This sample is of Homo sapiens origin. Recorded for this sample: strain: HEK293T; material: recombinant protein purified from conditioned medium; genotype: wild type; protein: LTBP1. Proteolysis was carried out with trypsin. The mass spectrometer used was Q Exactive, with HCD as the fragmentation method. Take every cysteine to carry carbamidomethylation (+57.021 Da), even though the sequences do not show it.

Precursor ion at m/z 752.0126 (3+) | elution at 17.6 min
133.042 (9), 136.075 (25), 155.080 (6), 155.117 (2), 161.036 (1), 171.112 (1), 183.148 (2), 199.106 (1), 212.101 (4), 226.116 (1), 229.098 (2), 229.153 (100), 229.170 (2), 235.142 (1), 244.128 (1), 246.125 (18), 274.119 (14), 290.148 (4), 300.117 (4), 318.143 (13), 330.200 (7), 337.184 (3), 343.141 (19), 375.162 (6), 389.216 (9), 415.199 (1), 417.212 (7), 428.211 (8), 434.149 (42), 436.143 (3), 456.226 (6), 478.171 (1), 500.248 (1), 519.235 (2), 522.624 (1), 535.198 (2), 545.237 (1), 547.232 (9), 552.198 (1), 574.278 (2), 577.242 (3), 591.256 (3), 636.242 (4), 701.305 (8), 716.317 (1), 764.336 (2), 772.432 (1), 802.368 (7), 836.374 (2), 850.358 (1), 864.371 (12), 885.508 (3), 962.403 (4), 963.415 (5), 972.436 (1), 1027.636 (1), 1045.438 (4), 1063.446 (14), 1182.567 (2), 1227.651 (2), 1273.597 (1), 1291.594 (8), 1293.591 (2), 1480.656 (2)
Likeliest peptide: CLCLPGYVPSDKPNYCTPL
Chance of being right: 0.90
Other possibilities: none
Molecular formula: C99H152N24O30S3
Mass error: -4.8 ppm
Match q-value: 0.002
From protein: Latent-transforming growth factor beta-binding protein 1 (LTBP1, Q14766)
Protein positions: 1690-1708
Species: Homo sapiens
Specificity: one end was not made by the enzyme
Order taken from the database: C1-L2, P5-G6, P9-C16, P18-L19
Peaks accounted for: y2 (229.15), b3 (434.15), imm. Y (136.08), a2 (246.13), b2 (274.12), int. PGY (318.14), b7 (864.37), b4 (547.23), a1 (133.04), y11 (1291.59), int. PSDK (428.21), b6 (701.31), int. PGYV (417.21), y3 (330.20), int. PG (155.08), int. PNY (375.16), int. PSD (300.12), int. PN (212.10), int. PNYCT (636.24), a7 (836.37), a4 (519.24), int. TP (199.11), int. TP-CO (171.11), int. DK (244.13)